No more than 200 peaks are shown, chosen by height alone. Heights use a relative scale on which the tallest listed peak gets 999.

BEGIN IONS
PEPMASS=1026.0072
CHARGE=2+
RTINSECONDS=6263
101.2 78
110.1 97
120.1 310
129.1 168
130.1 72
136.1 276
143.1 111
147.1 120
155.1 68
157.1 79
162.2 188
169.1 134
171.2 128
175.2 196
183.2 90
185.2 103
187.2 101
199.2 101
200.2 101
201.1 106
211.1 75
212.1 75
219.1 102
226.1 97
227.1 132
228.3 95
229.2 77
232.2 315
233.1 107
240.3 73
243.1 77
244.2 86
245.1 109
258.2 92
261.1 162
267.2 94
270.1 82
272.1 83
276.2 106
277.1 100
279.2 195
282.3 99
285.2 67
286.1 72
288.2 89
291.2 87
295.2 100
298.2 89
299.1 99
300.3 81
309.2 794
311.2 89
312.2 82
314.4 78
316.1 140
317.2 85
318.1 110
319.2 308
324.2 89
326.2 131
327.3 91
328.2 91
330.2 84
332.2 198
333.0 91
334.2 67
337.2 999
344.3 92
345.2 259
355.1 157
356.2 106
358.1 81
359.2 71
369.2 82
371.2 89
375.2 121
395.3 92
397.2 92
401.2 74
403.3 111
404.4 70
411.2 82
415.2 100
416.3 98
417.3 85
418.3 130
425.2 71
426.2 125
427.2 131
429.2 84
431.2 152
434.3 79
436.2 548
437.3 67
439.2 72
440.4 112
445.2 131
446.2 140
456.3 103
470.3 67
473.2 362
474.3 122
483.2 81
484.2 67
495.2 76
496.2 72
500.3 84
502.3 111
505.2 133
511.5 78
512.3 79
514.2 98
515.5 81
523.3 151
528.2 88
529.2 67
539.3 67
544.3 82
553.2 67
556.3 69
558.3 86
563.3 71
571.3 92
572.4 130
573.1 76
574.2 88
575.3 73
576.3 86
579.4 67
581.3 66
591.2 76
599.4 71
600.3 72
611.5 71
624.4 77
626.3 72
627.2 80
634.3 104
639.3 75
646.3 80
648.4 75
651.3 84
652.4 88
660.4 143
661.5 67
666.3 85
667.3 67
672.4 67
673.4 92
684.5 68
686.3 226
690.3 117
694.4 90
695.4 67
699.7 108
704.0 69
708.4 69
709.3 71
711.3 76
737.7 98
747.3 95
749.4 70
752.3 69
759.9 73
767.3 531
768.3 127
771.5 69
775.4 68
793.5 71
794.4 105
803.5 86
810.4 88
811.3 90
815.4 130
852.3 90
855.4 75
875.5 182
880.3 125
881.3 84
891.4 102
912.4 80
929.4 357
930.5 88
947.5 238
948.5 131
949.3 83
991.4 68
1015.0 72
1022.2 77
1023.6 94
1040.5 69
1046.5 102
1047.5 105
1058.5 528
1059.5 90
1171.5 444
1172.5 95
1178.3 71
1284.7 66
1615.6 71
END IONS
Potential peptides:
- (+42.01)-FFVSEDIIENENVQLGR 90%
Calculated mass: 2050.0007 Da | Share of listed intensity explained: 36% | Protein's organism: Salmonella phage | Observed mass: 2050.000 Da
Ion assignments: 120.1 [imm(F)], 157.1 [y1-H2O], 162.2 [a1], 175.2 [y1], 232.2 [y2], 309.2 [a2], 319.2 [b2-H2O], 337.2 [b2], 345.2 [y3], 418.3 [b3-H2O], 436.2 [b3], 437.3 [b3 isotope], 456.3 [y4-NH3 or y8-H2O++], 473.2 [y4], 474.3 [y4 isotope], 495.2 [a4], 505.2 [b4-H2O], 523.3 [b4], 572.4 [y5], 634.3 [b5-H2O], 652.4 [b5], 686.3 [y6], 749.4 [b6-H2O], 767.3 [b6], 768.3 [b6 isotope], 815.4 [y7], 880.3 [b7], 881.3 [b7 isotope], 912.4 [y8-NH3], 929.4 [y8], 930.5 [y8 isotope], 1040.5 [y9-H2O], 1058.5 [y9], 1059.5 [y9 isotope], 1171.5 [y10], 1172.5 [y10 isotope], 1284.7 [y11]

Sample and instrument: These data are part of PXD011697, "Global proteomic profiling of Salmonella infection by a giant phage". Taxonomy: Salmonella phage SPN3US. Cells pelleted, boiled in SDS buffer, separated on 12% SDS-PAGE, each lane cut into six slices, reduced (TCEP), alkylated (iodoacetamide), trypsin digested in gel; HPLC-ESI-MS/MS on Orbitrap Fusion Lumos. Recorded for this sample: material: cells; medium: M9CA medium with glucose. Digested with trypsin. Data were collected on Orbitrap Fusion Lumos. Fragment tolerance: 0.5 m/z.